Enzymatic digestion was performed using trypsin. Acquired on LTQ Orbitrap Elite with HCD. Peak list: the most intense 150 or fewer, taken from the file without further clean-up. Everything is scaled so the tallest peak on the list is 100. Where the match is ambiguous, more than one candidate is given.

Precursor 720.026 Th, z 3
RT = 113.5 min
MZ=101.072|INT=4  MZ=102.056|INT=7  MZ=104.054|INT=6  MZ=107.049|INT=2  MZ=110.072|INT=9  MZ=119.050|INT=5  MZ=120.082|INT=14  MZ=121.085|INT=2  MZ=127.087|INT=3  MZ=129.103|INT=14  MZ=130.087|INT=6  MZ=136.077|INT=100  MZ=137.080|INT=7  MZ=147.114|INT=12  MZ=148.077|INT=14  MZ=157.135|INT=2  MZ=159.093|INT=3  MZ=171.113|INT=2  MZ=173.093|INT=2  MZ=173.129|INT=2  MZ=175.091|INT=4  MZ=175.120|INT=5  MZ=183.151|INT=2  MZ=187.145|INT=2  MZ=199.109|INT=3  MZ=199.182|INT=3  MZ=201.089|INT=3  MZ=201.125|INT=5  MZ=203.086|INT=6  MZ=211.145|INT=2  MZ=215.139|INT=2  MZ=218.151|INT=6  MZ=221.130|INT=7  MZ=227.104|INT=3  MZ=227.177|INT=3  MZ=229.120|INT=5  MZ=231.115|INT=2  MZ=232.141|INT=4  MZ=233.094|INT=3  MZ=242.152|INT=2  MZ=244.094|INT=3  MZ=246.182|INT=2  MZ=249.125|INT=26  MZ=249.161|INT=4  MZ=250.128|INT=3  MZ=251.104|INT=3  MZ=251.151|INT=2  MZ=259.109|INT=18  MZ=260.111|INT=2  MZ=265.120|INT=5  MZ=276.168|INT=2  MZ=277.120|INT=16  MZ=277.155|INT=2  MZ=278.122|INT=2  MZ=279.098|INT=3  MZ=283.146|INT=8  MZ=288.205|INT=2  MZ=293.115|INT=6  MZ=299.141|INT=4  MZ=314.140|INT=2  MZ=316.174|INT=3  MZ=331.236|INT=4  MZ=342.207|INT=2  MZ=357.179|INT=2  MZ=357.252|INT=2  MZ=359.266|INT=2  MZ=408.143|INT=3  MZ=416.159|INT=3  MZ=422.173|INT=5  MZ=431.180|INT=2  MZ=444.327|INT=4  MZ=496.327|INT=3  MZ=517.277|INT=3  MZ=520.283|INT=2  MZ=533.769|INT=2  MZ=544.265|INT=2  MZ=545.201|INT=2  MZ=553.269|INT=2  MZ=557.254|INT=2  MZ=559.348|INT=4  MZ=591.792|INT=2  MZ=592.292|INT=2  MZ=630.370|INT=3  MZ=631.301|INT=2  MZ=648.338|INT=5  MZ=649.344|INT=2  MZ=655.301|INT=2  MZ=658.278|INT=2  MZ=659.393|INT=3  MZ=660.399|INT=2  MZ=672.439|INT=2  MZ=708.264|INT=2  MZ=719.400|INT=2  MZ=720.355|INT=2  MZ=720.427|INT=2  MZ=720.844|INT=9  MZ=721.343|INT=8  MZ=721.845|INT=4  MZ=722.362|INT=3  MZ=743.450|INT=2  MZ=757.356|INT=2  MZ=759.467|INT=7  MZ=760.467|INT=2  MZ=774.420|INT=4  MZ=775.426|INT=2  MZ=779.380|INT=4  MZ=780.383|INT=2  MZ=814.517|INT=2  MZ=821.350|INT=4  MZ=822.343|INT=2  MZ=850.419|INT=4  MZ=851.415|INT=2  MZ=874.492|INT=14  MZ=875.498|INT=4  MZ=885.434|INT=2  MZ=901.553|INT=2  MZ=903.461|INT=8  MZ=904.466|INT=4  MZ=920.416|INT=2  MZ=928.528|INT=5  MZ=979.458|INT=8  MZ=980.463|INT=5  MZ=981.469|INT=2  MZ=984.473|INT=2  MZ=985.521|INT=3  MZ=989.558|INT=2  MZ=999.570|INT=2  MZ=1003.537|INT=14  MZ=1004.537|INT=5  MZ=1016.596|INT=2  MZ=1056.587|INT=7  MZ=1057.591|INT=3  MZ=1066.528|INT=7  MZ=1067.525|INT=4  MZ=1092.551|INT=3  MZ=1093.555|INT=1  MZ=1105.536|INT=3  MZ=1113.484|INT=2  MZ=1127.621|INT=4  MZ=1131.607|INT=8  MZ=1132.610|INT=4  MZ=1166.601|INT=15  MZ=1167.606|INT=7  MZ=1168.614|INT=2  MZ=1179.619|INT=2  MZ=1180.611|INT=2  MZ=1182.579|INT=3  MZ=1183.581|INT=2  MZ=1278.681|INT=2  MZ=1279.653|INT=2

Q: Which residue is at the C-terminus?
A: Lysine, i.e. K.

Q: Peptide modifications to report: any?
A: No.

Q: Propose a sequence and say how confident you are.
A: KYLDQMAELYEDYHLVK
Posterior probability: 0.99
Runners-up: n/a

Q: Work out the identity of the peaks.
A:
147.114 y1+
246.182 y2+
359.266 y3+
496.327 y4+
659.393 y5+
774.420 y6+
903.461 y7+
1066.528 y8+
533.769 y8++
1179.619 y9+
520.283 b4+
648.338 b5+
779.380 b6+
850.419 b7+
979.458 b8+
1092.551 b9+
129.103 y1-H2O+
130.087 y1-NH3+
357.179 int(LDQ)
408.143 int(YED)
416.159 int(DYH)
545.201 int(EDYH)
101.072 imm Q
102.056 imm E
104.054 imm M
110.072 imm H
136.077 imm Y
137.080 imm Y isotope
649.344 b5+ isotope
660.399 y5+ isotope
775.426 y6+ isotope
780.383 b6+ isotope
851.415 b7+ isotope
904.466 y7+ isotope
980.463 b8+ isotope
981.469 b8+ 2nd isotope
1067.525 y8+ isotope
1093.555 b9+ isotope

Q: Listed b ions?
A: b4, b5, b6, b7, b8 and b9.

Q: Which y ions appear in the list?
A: y1, y2, y3, y4, y5, y6, y7, y8 and y9.